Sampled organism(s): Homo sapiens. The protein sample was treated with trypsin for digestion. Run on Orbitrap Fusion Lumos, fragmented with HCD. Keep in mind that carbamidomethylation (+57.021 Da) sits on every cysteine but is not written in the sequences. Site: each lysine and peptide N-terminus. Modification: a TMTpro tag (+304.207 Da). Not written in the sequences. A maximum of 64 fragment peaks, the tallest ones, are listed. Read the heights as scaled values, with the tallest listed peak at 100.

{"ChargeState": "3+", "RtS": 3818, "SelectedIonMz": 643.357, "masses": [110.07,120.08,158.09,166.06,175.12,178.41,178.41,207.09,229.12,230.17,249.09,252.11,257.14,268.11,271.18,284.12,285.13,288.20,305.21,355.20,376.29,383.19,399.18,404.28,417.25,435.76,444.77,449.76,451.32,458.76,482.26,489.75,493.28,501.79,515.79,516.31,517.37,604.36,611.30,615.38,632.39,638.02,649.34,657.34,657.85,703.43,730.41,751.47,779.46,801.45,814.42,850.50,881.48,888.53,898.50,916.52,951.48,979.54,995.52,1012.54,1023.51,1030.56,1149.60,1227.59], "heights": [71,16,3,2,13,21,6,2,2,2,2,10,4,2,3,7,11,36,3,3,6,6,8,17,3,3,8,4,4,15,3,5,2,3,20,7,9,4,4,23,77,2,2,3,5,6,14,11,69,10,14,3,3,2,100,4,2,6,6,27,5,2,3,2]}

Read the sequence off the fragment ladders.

Neutral precursor mass: 1927.049 Da, from m/z 643.357 at charge 3+.

y series, read from the C-terminus, beginning at water plus a proton (19.018):
y1 175.12: +156.10 = R
y2 288.20: +113.08 = L/I
y3 417.25: +129.05 = E
y4 516.31: +99.06 = V
y5 615.38: +99.07 = V
y6 730.41: +115.03 = D
y7 801.45: +71.04 = A
y8 898.50: +97.05 = P
y9 1012.54: +114.04 = N
y10 1149.60: +137.06 = H
Last y -> MH+ (whole peptide): 778.46 = an unresolved gap

The b series goes from the N-terminus, and its starting value is a proton (1.007):
b1 404.28: +403.27 = V with the terminal +304.21
b2 517.37: +113.09 = L/I
b3 632.39: +115.02 = D
b4 779.46: +147.07 = F
b5 916.52: +137.06 = H
b6 1030.56: +114.04 = N

Result: VIDFHNPADVVEIR, 1927.049 Da (calculated). Note that the steps do not separate L from I.

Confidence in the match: very strong
Interpreted peaks:
- imm H, 110.07
- imm F, 120.08
- y1-17, 158.09
- y1, 175.12
- ID internal, 229.12
- HN internal, 252.11
- FH-28 internal, 257.14
- y2-17, 271.18
- PAD internal, 284.12
- FH internal, 285.13
- y2, 288.20
- whole tag, 305.21
- a1, 376.29
- PADV internal, 383.19
- FHN internal, 399.18
- b1, 404.28
- y3, 417.25
- y8^2, 449.76
- b5^2, 458.76
- PADVV internal, 482.26
- b6^2, 515.79
- y4, 516.31
- b2, 517.37
- PADVVE internal, 611.30
- y5, 615.38
- b3, 632.39
- b9^2, 657.34
- b9^2+i, 657.85
- y6, 730.41
- a4, 751.47
- b4, 779.46
- y7, 801.45
- y8-17, 881.48
- a5, 888.53
- y8, 898.50
- b5, 916.52
- y9-17, 995.52
- y9, 1012.54
- b6, 1030.56
- y10, 1149.60